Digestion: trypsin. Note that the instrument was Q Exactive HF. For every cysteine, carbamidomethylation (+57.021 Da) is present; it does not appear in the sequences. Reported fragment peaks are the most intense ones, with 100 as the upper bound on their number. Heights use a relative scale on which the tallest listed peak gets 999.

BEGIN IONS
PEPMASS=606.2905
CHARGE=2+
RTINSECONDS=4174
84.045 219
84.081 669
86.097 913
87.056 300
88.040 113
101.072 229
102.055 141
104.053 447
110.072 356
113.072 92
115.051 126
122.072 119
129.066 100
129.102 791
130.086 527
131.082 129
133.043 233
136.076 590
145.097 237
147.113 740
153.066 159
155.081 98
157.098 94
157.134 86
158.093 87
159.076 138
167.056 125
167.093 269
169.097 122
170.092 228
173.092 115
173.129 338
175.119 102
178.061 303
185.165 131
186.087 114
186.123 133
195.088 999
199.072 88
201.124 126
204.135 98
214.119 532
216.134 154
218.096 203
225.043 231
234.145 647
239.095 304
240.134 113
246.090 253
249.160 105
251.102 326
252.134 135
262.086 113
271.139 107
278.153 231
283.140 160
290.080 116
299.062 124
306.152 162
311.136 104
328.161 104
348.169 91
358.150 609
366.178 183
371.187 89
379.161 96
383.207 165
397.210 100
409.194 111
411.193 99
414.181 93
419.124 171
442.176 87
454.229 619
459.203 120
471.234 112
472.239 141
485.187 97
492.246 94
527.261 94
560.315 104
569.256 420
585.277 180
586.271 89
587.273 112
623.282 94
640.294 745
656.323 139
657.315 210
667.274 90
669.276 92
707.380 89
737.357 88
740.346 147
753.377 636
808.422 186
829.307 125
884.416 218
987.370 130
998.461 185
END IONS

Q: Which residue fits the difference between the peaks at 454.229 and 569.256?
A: The match is aspartate (D): gap 115.027, residue mass 115.027.

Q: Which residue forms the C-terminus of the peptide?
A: Lysine [K].

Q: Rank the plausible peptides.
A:
- GGVNMLADGYSK (99%)

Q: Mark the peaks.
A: 147.113 y1, 234.145 y2, 397.210 y3, 454.229 y4, 569.256 y5, 640.294 y6, 753.377 y7, 884.416 y8, 998.461 y9, 115.051 b2, 214.119 b3, 328.161 b4, 459.203 b5, 129.102 y1-H2O, 130.086 y1-NH3, 216.134 y2-H2O, 311.136 b4-NH3, 442.176 b5-NH3, 740.346 b8-H2O, 87.056 a2, 186.123 a3, 271.139 GVN internal, 84.081 Imm-K-NH3, 86.097 Imm-L/I, 88.040 Imm-D, 104.053 Imm-M, 136.076 Imm-Y
Further peaks fit a co-eluting peptide: GHYLNATAGTCEEMMK (3+, m/z 604.93): 195.088 b2, 278.153 y2, 358.150 b3, 409.194 y3, 471.234 b4, 585.277 b5